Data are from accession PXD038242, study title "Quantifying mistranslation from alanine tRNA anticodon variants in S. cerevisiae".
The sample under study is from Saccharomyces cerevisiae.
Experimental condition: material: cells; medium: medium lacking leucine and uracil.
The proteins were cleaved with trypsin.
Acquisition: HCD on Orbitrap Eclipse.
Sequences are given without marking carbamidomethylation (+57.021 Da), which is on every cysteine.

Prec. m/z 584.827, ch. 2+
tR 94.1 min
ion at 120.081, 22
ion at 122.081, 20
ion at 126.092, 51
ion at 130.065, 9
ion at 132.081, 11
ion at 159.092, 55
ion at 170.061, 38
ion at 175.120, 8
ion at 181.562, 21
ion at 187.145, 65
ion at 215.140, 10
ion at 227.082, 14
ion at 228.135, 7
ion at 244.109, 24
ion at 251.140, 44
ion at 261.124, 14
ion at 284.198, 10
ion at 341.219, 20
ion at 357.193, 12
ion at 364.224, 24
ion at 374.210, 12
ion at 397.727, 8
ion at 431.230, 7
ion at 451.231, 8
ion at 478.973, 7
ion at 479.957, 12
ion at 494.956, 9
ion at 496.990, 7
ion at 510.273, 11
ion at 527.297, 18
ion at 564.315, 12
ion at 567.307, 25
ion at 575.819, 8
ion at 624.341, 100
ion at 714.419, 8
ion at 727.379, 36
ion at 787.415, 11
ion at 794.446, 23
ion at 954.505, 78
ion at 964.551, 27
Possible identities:
1. TLGK(ac)YLFER 99%
Mods: acetylation on K4; Molecular formula: C55H85N13O15; Explained intensity: 35%; Cleavages seen: 5 of 8; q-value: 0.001; Order not fixed by the main ion series: T1-L2, G3-K4, F7-E8
Labelled peaks:
120.081  immonium F
126.092  immonium K(ac)-NH3
175.120  y1
187.145  a2
215.140  b2
341.219  int(LGK(ac))
451.231  y3
564.315  y4
575.819  prec-H2O^2+
727.379  y5
954.505  y7